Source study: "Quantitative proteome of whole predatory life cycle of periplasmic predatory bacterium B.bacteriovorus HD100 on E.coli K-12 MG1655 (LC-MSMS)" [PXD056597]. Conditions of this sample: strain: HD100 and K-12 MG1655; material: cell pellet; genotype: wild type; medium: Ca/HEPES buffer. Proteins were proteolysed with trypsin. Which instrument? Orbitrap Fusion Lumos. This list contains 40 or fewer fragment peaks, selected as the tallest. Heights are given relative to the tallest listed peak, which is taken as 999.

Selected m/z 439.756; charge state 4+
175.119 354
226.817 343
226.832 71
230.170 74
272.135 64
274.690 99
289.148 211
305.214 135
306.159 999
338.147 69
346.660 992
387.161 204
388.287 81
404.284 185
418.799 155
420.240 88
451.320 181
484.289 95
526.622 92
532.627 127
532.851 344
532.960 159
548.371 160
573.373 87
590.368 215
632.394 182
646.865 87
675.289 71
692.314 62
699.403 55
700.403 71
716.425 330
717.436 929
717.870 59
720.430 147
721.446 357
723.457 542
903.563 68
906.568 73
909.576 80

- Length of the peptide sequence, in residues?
  9 amino acid residues.

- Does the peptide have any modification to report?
  Yes. The peptide carries the following: a TMTpro tag on the N-terminus and a TMTpro tag on K2.

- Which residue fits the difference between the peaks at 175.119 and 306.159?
  Observed difference: 131.040. Matching residue: methionine (M). Residue mass: 131.040.

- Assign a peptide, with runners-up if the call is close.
  [TMTpro]-VK[TMTpro]IDDRDMR
ID confidence: very high, 99%
Competing matches: none in contention

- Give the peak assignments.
  y1	175.12
y2	306.16
y4(2+)	289.15
y5	692.31
y5(2+)	346.66
b1	404.28
b2(2+)	418.80
b4(2+)	532.85
b5(2+)	590.37
b7(3+)	484.29
y5-NH3	675.29
y5-NH3(2+)	338.15
int(DR)	272.14
int(DDR)	387.16
intact tag	305.21

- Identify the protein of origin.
  Proline--tRNA ligase (proS, Q6MIW2), residues 339 to 347.

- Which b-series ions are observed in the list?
  b1, b2, b4, b5 and b7.

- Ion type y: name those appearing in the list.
  y1, y2, y4 and y5.